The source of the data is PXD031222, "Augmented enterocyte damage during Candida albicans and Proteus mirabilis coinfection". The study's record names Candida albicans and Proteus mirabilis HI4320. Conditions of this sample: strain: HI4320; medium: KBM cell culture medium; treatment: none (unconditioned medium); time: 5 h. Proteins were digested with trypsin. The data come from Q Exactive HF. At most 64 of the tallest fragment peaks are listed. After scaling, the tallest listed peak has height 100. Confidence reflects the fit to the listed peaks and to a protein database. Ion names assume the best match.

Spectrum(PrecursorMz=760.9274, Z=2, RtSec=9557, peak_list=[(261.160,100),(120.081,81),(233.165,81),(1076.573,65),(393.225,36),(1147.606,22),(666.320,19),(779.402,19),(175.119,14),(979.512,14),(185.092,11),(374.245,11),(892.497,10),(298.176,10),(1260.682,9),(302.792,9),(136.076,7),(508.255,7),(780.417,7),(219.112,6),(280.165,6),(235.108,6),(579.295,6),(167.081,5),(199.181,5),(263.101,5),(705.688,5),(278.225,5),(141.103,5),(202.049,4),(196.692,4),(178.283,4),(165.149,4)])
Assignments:
120.081  immonium F
167.081  int(PS-H2O)
175.119  y1
185.092  int(PS)
219.112  int(FA)
233.165  a2
235.108  int(DF-CO)
261.160  b2
263.101  int(DF)
280.165  int(PSI-H2O)
298.176  int(PSI)
374.245  b3
393.225  y3
508.255  y4
579.295  y5
666.320  y6
779.402  y7
892.497  y8
979.512  y9
1076.573  y10
1147.606  y11
1260.682  y12
Top candidate: FLIAPSILSADFAR - high
PTMs: none | Molecular formula: C72H113N17O19 | Calculated monoisotopic mass: 1519.8399 Da | Intensity explained: 90% | Cleavages seen: 11 of 13 | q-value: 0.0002 | Taxon: Proteus mirabilis